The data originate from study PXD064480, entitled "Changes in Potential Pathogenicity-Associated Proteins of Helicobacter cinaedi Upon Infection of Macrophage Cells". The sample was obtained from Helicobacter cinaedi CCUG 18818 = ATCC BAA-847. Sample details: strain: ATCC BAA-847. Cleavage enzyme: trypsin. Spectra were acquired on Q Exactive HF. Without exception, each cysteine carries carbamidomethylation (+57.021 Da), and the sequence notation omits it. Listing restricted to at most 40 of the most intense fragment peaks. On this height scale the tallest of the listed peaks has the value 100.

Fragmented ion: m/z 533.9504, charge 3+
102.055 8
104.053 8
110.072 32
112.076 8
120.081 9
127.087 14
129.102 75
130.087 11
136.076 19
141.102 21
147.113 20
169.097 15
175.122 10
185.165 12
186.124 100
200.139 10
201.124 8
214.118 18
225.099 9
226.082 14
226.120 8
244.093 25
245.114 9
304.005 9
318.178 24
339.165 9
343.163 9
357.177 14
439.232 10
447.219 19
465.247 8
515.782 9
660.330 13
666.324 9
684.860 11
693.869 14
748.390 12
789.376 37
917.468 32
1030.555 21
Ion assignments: imm. E (102.055), y1-H2O (129.102), y1-NH3 (130.087), y1 (147.113), a2 (186.124), b2 (214.118), EN-H2O internal (226.082), EN internal (244.093), y3 (318.178), ENL-H2O internal (339.165), b3 (343.163), ENL internal (357.177), y4 (447.219), y9^2 (515.782), y6 (660.330), y12-H2O^2 (684.860), y12^2 (693.869), y7 (789.376), y8 (917.468), y9 (1030.555)
Likeliest peptide: NVENLLKENVEGNK - 0.99
Mods: none
Formula: C67H114N20O25
Theoretical neutral mass: 1598.8264 Da
Precursor error: +1.9 ppm
Bond coverage: 9 of 13
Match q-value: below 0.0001
From protein: MotA/TolQ/ExbB proton channel domain-containing protein (HCBAA847_1200, A0AAI8MNA7)
Measured neutral mass: 1598.829 Da